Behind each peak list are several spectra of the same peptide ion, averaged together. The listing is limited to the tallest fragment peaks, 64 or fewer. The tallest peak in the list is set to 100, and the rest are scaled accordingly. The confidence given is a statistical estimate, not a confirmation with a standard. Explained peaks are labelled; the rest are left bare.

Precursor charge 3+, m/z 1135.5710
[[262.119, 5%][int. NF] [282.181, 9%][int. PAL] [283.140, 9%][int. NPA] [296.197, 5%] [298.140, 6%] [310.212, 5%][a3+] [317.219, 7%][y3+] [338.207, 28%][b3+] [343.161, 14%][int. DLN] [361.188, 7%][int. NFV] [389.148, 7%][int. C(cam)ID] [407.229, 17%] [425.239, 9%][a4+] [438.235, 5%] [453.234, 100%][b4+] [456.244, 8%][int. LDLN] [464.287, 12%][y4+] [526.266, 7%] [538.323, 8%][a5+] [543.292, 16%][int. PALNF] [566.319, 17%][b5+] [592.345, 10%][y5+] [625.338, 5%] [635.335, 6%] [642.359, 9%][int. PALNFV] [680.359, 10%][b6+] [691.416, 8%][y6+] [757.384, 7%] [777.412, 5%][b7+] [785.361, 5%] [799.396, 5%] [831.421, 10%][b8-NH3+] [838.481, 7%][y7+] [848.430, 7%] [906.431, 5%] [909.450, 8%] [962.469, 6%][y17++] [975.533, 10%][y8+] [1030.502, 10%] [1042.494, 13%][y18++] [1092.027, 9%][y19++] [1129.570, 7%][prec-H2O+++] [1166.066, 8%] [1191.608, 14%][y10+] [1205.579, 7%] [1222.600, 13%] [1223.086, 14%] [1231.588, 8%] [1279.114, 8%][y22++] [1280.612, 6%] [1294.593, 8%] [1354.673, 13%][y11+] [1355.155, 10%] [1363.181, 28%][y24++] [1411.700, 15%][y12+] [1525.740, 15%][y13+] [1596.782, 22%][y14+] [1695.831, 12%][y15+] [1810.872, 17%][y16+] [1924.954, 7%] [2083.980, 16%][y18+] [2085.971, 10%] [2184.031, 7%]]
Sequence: Q(pyro)ILDLNPALNFVC(cam)IDVANGYSEHFVQFVAK, probability 99%
Calculated monoisotopic mass: 3403.6911 Da
Share of listed intensity explained: 72%
Bond coverage: 22 of 29
Protein match: GMP reductase (guaC, P60560)

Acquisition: The sample analysed here came from Escherichia coli. Fragment ions were generated by HCD.